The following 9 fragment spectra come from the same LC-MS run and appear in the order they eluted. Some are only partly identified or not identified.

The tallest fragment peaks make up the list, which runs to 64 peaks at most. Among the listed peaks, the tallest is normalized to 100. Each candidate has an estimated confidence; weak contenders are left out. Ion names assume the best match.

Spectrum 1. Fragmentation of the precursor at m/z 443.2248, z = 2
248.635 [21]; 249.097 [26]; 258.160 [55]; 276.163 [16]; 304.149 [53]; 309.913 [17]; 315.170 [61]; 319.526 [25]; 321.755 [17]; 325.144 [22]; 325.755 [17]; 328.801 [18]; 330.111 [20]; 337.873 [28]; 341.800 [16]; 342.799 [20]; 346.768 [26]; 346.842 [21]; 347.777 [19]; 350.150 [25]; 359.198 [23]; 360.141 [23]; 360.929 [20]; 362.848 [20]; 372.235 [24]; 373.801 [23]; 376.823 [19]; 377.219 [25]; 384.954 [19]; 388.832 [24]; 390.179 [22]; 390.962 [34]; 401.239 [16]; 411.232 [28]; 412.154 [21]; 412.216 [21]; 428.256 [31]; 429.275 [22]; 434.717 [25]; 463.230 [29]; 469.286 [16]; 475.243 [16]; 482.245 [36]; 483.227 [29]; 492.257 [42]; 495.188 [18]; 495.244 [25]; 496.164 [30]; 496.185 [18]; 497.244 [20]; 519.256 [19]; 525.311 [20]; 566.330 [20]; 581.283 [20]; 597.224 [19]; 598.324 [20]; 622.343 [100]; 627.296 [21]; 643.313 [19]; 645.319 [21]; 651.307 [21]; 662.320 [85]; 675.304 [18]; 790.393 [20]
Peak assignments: none
Putative IDs: no reliable match
Neutral mass: 884.435 Da

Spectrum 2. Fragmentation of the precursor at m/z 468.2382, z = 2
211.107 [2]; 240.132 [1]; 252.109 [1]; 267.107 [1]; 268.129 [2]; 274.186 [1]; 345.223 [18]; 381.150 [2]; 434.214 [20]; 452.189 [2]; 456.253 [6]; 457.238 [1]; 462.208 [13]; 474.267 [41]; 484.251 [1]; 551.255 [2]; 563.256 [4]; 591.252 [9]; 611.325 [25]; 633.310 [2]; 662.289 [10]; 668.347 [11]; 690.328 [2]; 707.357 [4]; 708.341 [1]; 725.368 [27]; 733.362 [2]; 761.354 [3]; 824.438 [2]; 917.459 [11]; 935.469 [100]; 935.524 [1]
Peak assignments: none
Putative IDs: unidentified
Neutral mass: 934.462 Da

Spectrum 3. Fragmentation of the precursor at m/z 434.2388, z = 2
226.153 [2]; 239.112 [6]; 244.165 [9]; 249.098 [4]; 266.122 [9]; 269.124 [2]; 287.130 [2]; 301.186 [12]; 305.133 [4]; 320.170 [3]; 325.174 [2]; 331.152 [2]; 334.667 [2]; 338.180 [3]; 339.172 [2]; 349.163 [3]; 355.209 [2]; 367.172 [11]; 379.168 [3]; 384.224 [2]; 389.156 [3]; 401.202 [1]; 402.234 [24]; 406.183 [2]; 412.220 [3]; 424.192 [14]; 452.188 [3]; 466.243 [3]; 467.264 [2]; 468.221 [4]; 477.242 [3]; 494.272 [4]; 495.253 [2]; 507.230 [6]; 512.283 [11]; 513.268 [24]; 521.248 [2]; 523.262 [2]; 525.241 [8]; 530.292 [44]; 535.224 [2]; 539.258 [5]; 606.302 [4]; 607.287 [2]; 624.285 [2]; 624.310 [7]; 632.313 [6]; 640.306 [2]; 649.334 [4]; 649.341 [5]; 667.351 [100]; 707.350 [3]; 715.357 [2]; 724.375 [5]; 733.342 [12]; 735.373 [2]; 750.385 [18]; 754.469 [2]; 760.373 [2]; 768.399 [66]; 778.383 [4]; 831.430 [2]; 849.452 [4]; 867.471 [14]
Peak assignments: none
Putative IDs: none found
Neutral mass: 866.463 Da

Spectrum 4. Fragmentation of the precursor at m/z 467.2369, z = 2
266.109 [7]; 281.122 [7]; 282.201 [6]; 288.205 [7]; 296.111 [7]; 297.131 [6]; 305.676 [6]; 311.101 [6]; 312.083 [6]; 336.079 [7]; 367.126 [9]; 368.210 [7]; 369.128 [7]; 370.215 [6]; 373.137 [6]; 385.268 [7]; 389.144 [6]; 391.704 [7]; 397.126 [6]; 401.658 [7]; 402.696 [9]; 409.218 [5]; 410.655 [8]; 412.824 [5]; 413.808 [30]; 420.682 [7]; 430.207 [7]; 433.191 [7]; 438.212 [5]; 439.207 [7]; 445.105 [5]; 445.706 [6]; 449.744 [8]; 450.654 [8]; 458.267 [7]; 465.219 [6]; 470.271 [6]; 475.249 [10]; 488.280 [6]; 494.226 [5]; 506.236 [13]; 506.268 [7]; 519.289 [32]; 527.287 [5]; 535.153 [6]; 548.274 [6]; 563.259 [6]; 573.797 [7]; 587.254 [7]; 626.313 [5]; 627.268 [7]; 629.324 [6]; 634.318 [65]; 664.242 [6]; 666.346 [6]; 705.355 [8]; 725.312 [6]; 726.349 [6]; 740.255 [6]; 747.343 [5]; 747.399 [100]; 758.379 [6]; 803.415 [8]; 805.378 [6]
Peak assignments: none
Putative IDs: no reliable match
Neutral mass: 932.459 Da

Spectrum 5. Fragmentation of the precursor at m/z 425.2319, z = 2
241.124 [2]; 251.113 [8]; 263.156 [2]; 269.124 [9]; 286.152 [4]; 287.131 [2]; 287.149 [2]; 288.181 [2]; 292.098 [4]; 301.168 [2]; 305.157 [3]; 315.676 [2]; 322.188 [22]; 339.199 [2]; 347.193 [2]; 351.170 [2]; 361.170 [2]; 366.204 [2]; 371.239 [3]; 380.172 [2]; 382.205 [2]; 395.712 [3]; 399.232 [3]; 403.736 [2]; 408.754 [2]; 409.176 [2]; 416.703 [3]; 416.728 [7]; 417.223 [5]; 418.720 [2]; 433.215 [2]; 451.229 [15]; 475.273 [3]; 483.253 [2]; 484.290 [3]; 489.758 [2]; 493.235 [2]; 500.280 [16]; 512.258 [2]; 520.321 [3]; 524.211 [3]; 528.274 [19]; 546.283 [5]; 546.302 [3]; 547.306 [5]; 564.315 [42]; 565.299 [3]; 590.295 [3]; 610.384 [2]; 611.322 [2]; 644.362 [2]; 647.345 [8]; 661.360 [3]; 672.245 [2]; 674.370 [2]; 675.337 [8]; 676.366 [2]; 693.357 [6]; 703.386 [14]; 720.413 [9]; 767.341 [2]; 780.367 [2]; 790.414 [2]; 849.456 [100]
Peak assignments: none
Putative IDs: unidentified
Neutral mass: 848.449 Da

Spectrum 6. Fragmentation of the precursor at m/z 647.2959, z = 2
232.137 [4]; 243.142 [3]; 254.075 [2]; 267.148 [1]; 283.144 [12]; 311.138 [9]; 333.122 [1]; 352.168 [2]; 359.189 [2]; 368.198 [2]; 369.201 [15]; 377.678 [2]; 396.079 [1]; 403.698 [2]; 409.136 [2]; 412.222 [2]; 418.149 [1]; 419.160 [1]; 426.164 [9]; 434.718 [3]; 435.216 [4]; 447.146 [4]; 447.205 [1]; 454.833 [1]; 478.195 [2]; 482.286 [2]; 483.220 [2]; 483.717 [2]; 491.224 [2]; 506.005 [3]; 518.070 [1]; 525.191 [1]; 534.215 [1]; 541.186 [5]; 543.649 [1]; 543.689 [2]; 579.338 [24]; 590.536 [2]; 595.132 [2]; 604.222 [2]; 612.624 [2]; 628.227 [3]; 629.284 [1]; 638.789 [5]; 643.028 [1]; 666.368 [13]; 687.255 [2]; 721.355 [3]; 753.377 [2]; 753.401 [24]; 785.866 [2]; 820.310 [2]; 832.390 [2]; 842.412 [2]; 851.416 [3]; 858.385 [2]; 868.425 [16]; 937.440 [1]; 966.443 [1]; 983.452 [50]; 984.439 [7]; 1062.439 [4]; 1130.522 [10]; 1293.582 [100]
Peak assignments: none
Putative IDs: unidentified
Neutral mass: 1292.577 Da

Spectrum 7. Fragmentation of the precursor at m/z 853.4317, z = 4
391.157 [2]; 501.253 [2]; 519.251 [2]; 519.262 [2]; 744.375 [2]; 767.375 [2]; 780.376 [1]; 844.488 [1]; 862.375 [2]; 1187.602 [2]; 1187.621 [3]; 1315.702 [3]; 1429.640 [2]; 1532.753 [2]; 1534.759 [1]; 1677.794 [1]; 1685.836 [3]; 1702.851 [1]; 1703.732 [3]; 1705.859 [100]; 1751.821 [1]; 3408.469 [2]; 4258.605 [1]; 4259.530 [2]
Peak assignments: none
Putative IDs: unidentified
Neutral mass: 3409.698 Da

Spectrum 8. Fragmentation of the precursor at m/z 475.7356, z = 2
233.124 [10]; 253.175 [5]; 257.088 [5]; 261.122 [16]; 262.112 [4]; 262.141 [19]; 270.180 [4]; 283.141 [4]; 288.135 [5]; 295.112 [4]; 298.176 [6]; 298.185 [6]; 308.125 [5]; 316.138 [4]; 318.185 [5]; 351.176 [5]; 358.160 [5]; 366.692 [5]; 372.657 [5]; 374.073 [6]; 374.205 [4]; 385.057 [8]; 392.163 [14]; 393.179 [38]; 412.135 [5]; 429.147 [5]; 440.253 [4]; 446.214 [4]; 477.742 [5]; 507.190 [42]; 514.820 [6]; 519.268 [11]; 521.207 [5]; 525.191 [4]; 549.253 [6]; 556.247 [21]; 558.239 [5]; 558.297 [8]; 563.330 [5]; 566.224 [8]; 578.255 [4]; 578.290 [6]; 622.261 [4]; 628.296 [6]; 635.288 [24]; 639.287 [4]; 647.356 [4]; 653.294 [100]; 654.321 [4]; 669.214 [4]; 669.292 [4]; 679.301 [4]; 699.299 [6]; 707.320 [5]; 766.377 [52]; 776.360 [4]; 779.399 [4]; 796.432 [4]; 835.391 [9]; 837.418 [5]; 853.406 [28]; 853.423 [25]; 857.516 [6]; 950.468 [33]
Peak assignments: none
Putative IDs: no peptide assigned
Neutral mass: 949.457 Da

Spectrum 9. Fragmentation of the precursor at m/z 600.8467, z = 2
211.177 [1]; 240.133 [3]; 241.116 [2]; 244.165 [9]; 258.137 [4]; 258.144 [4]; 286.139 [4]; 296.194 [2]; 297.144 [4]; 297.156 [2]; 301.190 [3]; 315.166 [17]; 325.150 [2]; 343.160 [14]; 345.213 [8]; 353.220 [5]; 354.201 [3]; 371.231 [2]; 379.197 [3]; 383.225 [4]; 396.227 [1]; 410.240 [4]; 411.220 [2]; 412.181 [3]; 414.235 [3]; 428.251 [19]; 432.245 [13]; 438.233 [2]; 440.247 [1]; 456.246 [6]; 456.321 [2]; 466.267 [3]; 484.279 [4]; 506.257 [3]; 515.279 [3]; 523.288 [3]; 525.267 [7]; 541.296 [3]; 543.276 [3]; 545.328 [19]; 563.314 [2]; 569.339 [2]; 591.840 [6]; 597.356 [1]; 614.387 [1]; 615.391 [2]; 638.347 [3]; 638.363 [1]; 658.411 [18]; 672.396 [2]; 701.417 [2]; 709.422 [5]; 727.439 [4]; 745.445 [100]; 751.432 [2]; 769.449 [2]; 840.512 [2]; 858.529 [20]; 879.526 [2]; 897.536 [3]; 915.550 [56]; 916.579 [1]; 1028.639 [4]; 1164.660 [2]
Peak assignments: none
Putative IDs: no peptide assigned
Neutral mass: 1199.679 Da

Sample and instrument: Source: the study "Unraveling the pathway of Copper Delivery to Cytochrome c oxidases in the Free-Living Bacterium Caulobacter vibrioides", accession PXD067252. The sample under study is from Caulobacter vibrioides NA1000. The sample: strain: NA1000; material: whole cells. Digestion: trypsin. Data acquired on timsTOF Pro.